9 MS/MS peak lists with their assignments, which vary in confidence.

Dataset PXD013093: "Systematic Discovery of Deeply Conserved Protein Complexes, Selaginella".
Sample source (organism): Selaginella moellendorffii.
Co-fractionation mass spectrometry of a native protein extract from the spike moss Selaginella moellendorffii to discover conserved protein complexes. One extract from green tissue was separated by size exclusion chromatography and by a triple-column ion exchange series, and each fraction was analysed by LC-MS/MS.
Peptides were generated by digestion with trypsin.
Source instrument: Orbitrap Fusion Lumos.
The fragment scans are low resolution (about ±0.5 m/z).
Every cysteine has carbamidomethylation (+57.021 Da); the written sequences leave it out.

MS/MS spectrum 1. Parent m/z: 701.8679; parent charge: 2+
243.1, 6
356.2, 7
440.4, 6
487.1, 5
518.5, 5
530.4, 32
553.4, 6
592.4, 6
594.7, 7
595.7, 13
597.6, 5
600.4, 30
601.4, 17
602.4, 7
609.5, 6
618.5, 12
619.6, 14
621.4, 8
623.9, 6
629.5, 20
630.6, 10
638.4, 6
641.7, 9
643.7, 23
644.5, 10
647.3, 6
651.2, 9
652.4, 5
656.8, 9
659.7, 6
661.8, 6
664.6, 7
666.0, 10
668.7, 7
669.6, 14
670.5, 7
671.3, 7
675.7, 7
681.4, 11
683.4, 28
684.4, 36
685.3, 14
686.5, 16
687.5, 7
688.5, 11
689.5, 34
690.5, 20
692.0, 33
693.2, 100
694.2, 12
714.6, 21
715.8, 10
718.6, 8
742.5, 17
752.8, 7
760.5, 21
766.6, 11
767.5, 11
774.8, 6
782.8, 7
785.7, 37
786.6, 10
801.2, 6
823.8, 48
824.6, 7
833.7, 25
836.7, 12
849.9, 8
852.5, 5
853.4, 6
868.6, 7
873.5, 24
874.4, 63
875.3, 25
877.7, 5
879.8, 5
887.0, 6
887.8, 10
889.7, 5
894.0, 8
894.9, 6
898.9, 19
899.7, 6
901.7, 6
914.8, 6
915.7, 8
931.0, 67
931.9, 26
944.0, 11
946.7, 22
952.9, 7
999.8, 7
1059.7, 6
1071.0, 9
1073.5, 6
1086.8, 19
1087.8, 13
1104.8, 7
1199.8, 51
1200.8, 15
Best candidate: unidentified

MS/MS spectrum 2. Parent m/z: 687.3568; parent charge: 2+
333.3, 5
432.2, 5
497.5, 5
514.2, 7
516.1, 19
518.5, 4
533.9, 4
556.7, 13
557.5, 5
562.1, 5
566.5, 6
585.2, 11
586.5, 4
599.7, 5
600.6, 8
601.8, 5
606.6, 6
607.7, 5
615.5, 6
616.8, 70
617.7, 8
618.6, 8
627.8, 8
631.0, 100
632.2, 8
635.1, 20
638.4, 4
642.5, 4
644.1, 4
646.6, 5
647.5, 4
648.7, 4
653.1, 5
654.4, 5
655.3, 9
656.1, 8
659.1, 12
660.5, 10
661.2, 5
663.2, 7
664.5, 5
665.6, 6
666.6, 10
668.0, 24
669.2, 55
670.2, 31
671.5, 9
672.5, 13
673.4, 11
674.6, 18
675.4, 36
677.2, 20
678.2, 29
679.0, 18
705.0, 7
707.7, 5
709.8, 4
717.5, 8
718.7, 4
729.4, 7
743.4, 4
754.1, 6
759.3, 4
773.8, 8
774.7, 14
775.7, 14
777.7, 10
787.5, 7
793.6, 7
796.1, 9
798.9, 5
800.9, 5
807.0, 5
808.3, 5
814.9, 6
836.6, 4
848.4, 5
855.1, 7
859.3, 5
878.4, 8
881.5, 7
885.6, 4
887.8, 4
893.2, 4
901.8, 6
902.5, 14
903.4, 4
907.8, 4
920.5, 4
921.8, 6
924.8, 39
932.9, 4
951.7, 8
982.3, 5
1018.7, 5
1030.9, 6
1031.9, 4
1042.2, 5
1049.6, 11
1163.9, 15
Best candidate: IPNFQGAELAADK
Estimated confidence: 0.60
Close rivals: other (confidence 0.40)
Peaks accounted for:
y12++	631.0
y11	1163.9
y9	902.5
y8	774.7
y10	1049.6
y7	717.5
b5	600.6
y3	333.3
y6	646.6
y9-NH3	885.6
y7 M+1	718.7
y9 M+1	903.4

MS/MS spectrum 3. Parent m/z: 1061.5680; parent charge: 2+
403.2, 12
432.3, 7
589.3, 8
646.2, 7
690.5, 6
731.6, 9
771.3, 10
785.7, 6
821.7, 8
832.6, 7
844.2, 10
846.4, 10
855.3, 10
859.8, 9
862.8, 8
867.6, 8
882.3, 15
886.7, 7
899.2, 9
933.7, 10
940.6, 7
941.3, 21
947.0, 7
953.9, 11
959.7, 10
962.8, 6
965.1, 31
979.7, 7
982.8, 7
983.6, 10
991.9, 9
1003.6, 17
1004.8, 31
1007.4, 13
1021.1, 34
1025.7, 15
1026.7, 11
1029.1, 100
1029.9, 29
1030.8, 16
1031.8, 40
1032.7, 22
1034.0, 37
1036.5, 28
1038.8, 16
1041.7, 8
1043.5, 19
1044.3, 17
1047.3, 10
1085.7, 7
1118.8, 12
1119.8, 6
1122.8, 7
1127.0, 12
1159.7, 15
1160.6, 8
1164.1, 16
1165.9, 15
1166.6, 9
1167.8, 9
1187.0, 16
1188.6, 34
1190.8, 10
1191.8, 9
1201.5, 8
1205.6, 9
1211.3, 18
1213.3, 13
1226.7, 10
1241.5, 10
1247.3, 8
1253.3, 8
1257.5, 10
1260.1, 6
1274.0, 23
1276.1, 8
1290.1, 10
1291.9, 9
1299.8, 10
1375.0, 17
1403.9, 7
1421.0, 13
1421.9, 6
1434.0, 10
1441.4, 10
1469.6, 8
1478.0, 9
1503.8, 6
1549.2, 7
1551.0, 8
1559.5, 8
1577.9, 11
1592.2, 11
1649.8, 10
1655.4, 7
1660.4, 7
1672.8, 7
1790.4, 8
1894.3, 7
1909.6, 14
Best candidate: LELAM[+15.9949]AGFSEVLNWVLVSK
Estimated confidence: 0.85
Close rivals: other (confidence 0.15)
Intensity explained: 10%; Backbone bonds with an ion: 7 of 18; Residues whose order the peaks leave open: L1-M5, E10-N13, V15-K19
Peaks accounted for:
y11	1274.0
b13-NH3	1375.0
y10	1187.0
y12	1421.0
b14	1577.9
y13	1478.0
y6	731.6
a8	821.7
y14	1549.2
b8-NH3	832.6
y12-NH3	1403.9
y12 M+1	1421.9

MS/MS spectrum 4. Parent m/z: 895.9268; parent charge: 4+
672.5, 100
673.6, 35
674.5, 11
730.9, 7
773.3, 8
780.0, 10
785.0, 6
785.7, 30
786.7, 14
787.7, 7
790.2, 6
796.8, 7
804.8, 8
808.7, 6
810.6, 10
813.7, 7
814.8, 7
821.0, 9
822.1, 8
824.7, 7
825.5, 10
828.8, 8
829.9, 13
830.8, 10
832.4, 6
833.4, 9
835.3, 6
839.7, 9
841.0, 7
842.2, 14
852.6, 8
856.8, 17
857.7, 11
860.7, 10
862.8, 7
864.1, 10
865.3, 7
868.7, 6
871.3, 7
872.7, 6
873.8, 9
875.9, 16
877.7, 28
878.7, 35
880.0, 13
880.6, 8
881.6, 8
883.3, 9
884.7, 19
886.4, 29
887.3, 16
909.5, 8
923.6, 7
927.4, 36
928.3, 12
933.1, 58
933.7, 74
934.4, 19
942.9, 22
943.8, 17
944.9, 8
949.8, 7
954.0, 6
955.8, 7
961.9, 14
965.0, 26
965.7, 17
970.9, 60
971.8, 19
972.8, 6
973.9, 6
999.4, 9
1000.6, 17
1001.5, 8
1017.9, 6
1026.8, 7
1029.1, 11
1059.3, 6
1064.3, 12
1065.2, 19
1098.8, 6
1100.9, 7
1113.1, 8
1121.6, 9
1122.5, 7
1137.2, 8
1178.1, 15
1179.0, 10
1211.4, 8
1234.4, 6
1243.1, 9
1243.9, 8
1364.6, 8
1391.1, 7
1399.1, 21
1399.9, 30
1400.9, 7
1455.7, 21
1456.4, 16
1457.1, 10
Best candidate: unassigned

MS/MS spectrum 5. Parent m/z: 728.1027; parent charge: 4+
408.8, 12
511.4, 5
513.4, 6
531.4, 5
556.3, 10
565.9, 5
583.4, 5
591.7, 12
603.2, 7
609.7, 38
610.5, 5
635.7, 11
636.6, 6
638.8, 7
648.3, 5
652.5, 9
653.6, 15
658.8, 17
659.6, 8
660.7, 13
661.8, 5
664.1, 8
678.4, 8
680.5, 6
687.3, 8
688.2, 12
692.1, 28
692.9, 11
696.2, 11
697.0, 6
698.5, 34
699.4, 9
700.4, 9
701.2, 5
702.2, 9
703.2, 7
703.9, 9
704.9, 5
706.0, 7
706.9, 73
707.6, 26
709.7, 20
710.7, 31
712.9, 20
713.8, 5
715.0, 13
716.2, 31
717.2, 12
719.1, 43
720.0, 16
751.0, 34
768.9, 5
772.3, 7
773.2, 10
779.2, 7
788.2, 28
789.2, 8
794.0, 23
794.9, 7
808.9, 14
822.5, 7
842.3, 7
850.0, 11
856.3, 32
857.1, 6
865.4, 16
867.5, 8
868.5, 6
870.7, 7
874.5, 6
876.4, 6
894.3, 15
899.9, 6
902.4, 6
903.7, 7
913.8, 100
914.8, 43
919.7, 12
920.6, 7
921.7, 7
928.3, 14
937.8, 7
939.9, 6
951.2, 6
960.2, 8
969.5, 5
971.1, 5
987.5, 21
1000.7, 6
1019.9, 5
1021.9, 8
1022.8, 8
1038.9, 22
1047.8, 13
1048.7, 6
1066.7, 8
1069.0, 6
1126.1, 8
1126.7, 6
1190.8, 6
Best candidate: AGTDWEGGYFPLAIHFSEDYPSKPPK
Estimated confidence: 0.75
Close rivals: other (confidence 0.25)
Peaks accounted for:
y16++	913.8
y16+++	609.7
y20+++	751.0
y21+++	794.0
y17++	987.5
y18+++	712.9
y15++	865.4
y6	653.6
y23+++	894.3
b19++	1047.8
y7++	408.8
y13++	773.2
y5	556.3
y20++	1126.1

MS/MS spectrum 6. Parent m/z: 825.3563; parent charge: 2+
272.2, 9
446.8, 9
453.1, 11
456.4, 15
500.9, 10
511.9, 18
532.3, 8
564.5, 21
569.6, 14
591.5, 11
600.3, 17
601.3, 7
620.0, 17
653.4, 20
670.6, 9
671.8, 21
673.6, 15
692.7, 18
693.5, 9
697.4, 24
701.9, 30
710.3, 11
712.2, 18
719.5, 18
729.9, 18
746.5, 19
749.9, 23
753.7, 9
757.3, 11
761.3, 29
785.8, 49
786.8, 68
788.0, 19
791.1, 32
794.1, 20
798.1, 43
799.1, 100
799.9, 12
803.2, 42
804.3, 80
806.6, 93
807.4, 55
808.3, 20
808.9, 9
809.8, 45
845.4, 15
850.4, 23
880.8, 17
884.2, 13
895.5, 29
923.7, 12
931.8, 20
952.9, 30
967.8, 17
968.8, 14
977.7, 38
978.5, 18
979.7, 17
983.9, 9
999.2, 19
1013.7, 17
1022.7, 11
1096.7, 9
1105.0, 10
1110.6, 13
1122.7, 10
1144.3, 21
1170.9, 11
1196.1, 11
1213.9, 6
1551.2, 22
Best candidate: no peptide assigned

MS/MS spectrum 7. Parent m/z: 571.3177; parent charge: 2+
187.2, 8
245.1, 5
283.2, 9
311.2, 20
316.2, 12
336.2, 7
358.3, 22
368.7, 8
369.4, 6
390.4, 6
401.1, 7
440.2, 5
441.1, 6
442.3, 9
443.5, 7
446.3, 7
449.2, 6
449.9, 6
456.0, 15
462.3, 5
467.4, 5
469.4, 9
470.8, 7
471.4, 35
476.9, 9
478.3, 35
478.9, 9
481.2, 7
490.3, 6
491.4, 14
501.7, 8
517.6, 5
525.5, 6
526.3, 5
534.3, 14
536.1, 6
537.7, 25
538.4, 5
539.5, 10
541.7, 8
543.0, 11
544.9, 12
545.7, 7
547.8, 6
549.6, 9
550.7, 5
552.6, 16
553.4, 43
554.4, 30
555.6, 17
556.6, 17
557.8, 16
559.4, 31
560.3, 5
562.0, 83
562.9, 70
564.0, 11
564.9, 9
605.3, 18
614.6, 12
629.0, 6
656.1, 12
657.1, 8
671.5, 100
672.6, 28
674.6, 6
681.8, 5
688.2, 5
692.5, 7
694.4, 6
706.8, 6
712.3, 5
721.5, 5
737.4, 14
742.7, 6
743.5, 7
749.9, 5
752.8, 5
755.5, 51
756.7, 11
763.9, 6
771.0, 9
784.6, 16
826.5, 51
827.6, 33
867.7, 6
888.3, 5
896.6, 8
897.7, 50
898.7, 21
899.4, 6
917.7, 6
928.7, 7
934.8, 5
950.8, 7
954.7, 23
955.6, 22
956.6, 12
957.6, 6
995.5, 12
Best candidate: IMLLPESNPK
Estimated confidence: 0.40
Close rivals: other (confidence 0.60)
Peaks accounted for:
y6	671.5
precursor-H2O++	562.0
y8	897.7
b4	471.4
y6 M+1	672.6
y3 or b3	358.3
y7 or b7	784.6

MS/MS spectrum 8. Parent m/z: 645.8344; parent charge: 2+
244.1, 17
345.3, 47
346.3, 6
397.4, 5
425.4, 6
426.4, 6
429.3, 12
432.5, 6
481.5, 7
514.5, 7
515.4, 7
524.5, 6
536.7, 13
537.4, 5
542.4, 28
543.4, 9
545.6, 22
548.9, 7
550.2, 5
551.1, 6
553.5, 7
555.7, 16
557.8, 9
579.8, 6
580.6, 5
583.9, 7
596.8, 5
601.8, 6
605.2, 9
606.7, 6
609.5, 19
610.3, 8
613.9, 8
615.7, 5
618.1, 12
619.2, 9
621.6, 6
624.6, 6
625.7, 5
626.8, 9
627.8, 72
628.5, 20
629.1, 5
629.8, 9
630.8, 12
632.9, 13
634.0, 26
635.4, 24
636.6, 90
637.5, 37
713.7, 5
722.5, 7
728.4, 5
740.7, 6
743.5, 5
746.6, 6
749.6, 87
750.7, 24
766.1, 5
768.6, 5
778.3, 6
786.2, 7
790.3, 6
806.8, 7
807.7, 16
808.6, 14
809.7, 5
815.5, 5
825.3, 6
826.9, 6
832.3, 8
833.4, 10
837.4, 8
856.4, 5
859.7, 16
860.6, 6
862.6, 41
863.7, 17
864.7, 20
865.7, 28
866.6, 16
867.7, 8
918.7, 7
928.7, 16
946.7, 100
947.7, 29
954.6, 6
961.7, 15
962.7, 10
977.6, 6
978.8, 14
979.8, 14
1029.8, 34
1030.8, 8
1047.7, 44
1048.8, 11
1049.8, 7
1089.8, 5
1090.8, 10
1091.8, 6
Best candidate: unknown

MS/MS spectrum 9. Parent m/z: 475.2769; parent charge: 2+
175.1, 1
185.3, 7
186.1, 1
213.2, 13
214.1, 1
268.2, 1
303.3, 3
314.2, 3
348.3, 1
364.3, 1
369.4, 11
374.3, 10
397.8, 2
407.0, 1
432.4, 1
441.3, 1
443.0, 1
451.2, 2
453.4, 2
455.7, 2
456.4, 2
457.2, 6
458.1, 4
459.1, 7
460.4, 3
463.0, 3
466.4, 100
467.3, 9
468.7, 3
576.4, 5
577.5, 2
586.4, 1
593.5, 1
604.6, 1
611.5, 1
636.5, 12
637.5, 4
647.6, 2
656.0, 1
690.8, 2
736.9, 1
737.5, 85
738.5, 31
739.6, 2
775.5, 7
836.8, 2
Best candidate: LVTYVAQR
Estimated confidence: 0.85
Close rivals: other (confidence 0.15)
Intensity explained: 82%; Backbone bonds with an ion: 5 of 7; Residues whose order the peaks leave open: L1-V2, Y4-V5
Peaks accounted for:
precursor-H2O++	466.4
y6	737.5
y6 M+1	738.5
b2	213.2
y5	636.5
y6++	369.4
y3	374.3
a2	185.3
b7	775.5
b5	576.4
y5 M+1	637.5
b3	314.2
y2	303.3
y4-NH3	456.4
b6	647.6
b5 M+1	577.5